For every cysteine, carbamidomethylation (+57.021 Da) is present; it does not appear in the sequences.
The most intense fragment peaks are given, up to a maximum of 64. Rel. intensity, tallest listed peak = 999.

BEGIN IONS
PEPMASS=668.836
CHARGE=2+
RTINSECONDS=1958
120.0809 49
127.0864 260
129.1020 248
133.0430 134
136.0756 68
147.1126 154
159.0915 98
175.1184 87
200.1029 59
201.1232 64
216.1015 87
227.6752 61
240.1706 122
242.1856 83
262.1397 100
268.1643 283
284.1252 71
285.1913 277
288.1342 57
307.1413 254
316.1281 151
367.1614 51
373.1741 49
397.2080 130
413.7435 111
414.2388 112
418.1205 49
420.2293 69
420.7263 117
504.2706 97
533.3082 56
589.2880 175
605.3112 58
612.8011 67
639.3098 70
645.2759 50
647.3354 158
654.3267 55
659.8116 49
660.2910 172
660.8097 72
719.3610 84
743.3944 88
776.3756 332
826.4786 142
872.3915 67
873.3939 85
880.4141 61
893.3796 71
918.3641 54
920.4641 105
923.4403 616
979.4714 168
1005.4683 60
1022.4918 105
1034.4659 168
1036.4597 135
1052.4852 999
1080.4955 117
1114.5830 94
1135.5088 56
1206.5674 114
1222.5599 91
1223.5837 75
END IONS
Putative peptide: LK[+43.0058]EFGNTLEDK, good, 90%
Elemental formula: C58H93N15O21
Intensity explained: 47%
Protein: Apolipoprotein C-I (APOC1, P02654)
Residues: 37-47
Taxon: Homo sapiens
Order not fixed by the main ion series: L8-E9
Peaks accounted for: 147.1126 y1, 262.1397 y2, 504.2706 y4, 605.3112 y5, 719.3610 y6, 776.3756 y7, 923.4403 y8, 1052.4852 y9, 1223.5837 y10, 285.1913 b2, 414.2388 b3, 129.1020 y1-H2O, 373.1741 y3-H2O, 1034.4659 y9-H2O, 1206.5674 y10-NH3, 268.1643 b2-NH3, 397.2080 b3-NH3, 120.0809 immonium F

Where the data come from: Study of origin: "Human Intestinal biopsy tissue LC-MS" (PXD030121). Sample: Homo sapiens. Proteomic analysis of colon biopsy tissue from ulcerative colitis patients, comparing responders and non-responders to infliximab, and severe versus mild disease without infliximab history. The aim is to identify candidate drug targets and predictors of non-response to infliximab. Experimental condition: material: colon biopsy tissue; clinical group: severe ulcerative colitis; treatment: none (no infliximab history). Proteins were digested with trypsin. Fragment spectra were generated by HCD and measured on Orbitrap Exploris 480.